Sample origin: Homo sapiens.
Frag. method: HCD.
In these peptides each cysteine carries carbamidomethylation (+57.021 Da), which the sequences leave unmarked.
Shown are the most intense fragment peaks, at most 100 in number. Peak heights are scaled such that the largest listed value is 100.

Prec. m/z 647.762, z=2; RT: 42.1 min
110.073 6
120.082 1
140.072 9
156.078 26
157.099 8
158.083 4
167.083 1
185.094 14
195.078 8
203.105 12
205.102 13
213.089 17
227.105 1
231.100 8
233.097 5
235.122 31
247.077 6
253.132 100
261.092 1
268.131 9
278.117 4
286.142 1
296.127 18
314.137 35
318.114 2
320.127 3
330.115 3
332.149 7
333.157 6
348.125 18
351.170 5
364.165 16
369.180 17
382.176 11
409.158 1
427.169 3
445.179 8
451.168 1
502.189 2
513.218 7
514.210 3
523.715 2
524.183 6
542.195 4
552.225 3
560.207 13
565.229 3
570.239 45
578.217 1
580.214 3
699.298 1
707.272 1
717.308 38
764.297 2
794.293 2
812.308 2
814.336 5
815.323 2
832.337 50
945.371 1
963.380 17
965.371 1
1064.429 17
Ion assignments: 253.132: y2 | 832.337: y7 | 570.239: y5 | 717.308: y6 | 314.137: b3-H2O | 235.122: y2-H2O | 156.078: y1 | 348.125: int. TMD | 963.380: y8 | 213.089: b2-H2O | 1064.429: y9 | 364.165: y3-H2O | 205.102: int. TM-CO | 560.207: b5-H2O | 203.105: a2 | 382.176: y3 | 231.100: b2 | 445.179: b4-H2O | 332.149: b3 | 513.218: y4 | 110.073: imm(H) | 247.077: int. MD | 233.097: int. TM | 552.225: y5-H2O | 320.127: int. DFG | 330.115: int. TMD-H2O | 523.715: y9-H2O(2+) | 764.297: b7-H2O | 318.114: int. GME | 578.217: b5 | 451.168: int. MDFG | 261.092: int. ME | 120.082: imm(F) | 945.371: y8-H2O | 699.298: y6-H2O | 707.272: b6-H2O | 227.105: int. EP
Top candidate: ETTMDFGMEPH
Confidence: very high, 99%
Modified residues: none | Matched intensity: 79% | Backbone bonds with an ion: 9 of 10 | Species: Homo sapiens